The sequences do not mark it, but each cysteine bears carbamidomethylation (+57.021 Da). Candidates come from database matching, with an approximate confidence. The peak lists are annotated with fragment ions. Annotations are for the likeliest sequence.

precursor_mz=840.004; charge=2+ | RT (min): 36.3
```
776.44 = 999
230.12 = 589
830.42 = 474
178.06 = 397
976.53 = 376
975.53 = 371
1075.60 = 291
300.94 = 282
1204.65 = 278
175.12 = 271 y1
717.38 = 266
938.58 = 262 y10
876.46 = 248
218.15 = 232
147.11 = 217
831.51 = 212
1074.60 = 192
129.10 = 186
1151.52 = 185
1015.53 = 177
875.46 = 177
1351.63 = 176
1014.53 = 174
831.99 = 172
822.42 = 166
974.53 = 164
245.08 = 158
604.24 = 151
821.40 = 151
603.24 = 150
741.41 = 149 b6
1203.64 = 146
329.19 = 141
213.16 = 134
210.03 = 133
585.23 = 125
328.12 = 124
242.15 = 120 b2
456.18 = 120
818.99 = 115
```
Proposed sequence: IQQSQRPVIIVGGGAR (prob. 60%)
Observed mass: 1677.993 Da

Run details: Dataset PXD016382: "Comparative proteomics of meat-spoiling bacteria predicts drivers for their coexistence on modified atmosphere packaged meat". Conditions of this sample: material: bacterial cells; medium: meat simulation medium; time: exponential growth phase. Cleaved with trypsin. How were the spectra acquired? On Q Exactive HF-X, using HCD.